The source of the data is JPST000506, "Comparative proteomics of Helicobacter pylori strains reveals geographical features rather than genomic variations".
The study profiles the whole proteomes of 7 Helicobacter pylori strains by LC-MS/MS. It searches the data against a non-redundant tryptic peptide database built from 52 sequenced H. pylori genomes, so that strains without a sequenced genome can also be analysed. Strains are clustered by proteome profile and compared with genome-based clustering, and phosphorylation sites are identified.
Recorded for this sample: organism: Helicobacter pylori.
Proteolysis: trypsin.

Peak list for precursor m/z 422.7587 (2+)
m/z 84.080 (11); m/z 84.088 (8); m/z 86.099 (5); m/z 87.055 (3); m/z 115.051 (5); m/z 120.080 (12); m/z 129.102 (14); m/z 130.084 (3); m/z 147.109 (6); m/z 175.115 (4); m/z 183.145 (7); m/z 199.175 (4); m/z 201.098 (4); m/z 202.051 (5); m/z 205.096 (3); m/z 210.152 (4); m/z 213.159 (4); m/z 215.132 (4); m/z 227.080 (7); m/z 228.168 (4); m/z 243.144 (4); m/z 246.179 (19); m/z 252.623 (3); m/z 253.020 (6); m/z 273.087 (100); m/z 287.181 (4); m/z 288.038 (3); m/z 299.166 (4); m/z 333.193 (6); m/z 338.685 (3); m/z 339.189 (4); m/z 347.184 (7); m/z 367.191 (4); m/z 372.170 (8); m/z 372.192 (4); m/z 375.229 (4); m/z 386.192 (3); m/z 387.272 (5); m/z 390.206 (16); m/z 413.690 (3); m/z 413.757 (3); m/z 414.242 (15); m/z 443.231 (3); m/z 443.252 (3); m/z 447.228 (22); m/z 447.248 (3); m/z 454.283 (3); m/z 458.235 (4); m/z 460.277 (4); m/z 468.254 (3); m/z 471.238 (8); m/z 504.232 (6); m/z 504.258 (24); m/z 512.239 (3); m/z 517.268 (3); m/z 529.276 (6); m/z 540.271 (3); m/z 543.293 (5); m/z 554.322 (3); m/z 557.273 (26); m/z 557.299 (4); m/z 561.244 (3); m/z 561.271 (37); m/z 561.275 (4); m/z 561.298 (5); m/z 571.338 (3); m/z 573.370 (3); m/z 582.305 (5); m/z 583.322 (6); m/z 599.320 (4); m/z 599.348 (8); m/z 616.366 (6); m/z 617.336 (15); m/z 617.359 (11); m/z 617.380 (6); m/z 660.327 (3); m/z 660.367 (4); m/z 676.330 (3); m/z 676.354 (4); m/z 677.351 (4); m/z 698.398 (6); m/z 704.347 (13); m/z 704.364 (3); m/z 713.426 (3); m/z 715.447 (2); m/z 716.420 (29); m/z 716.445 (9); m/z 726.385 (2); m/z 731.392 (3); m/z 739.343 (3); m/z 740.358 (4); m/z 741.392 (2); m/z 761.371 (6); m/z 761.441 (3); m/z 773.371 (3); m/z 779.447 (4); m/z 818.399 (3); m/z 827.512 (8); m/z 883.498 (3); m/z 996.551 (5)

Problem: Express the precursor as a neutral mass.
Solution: Taking the proton mass 1.00728 off the m/z and then multiplying by 2 gives 843.503 Da.

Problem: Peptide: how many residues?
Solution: 7 residues in total.

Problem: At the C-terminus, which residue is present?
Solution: That is lysine (K).

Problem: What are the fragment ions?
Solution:
84.080	immonium K-NH3
86.099	immonium L/I
129.102	y1-H2O
130.084	y1-NH3
228.168	b2
246.179	y2
375.229	y3
413.757	precursor-H2O^2+
414.242	precursor-NH3^2+
504.258	y4
582.305	b5-NH3
599.348	b5
617.359	y5
698.398	b6
716.420	y6

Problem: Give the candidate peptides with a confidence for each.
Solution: KVIEEVK, confident, 99%

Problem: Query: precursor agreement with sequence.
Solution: Compared with the calculated m/z (422.7606), the error amounts to -4.4 ppm.

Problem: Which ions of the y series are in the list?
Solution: y2, y3, y4, y5 and y6.

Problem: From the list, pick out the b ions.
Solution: b2, b5 and b6.